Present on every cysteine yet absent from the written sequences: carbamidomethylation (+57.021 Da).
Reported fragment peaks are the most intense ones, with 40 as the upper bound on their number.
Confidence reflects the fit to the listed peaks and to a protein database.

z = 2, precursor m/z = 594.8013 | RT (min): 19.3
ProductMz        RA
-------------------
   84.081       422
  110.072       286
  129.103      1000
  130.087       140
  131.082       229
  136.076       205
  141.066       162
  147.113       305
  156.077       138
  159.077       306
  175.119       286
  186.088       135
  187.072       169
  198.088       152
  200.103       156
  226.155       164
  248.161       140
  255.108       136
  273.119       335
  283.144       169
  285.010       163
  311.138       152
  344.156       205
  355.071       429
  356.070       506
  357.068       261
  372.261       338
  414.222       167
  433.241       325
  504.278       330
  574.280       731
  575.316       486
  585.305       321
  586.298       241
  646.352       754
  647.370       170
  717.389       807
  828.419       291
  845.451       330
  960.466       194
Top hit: ASGGAQAAAAGGATK, near certain
Molecular formula: C47H81N17O19
Theoretical neutral mass: 1187.5895 Da
Error: -1.2 ppm
Explained intensity: 60%
Bond coverage: 10 of 14
Taxon: Ectocarpus siliculosus
Assignments: 84.081 -> immonium K-NH3, 129.103 -> y1-H2O, 130.087 -> y1-NH3, 131.082 -> a2, 141.066 -> b2-H2O, 147.113 -> y1, 159.077 -> b2, 186.088 -> GGA internal, 198.088 -> b3-H2O, 200.103 -> AQ internal, 248.161 -> y2, 255.108 -> b4-H2O, 273.119 -> b4, 344.156 -> b5, 414.222 -> y10-H2O²⁺, 433.241 -> y5, 504.278 -> y6, 575.316 -> y7, 646.352 -> y8, 717.389 -> y9, 828.419 -> y10-NH3, 845.451 -> y10

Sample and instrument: Species of origin: Ectocarpus siliculosus. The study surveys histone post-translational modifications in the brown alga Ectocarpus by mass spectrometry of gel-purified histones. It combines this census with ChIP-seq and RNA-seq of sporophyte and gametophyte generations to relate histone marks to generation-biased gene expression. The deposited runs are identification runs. The proteins were cleaved with trypsin. Tandem mass spectra were obtained on Q Exactive HF-X by means of HCD fragmentation.